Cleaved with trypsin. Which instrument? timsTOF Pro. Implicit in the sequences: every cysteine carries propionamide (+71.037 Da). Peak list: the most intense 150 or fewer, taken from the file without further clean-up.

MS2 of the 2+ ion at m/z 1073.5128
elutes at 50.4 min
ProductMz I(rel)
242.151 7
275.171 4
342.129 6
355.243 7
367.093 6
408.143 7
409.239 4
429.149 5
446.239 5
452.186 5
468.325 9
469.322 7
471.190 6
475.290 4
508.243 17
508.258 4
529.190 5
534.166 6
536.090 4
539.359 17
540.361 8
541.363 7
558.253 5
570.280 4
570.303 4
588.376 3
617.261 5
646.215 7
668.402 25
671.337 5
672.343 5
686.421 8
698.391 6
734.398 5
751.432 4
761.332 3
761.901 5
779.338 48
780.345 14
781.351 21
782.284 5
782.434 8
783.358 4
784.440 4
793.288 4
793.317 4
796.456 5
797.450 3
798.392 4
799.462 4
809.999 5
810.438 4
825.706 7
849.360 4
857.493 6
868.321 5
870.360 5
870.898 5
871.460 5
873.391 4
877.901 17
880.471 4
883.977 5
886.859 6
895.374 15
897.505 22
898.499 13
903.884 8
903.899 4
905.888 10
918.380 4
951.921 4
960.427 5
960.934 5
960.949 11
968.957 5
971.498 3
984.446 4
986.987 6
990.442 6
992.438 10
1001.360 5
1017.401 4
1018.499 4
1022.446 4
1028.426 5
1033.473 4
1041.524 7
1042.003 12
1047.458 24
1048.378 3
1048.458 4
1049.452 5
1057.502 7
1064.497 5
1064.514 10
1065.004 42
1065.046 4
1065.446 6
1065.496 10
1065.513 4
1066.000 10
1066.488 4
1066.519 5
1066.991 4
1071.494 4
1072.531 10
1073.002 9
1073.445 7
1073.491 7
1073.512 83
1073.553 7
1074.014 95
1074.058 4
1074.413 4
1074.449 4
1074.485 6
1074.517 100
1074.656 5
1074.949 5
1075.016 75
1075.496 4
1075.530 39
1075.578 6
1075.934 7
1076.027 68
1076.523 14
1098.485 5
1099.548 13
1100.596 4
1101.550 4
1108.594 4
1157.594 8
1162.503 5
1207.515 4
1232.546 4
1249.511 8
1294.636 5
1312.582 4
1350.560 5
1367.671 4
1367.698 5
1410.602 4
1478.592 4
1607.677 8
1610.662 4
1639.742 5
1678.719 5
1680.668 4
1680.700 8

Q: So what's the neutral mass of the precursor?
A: Neutral mass = 2 × (m/z − 1.00728) = 2145.011 Da.

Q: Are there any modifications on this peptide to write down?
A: Yes. Reportable: oxidation on M17.

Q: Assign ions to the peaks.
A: 508.243 [y4], 779.338 [y6], 990.442 [y8], 1047.458 [y9], 1162.503 [y10], 1249.511 [y11], 1350.560 [y12], 1607.677 [y14], 1678.719 [y15], 903.884 [y16++], 960.427 [y17++], 468.325 [b4], 539.359 [b5], 668.402 [b6], 796.456 [b7], 897.505 [b8], 1099.548 [b10], 1367.698 [b13], 761.332 [y6-H2O], 1098.485 [y10-CH4SO], 895.374 [y16-NH3++], 951.921 [y17-NH3++], 880.471 [b8-NH3], 1064.514 [precursor-H2O++], 1065.004 [precursor-NH3++], 1073.512 [precursor++], 242.151 [internal IQ], 534.166 [internal PCDM[+15.9949]], 540.361 [b5 isotope], 780.345 [y6 isotope], 960.934 [y17++ isotope], 1048.458 [y9 isotope], 1074.014 [precursor++ isotope]

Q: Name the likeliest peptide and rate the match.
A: LLIQAEQTSDGPNPCDM[+15.9949]VK (99%)

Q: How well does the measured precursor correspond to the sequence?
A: Theoretical m/z = 1073.5114, thus error = +1.3 ppm.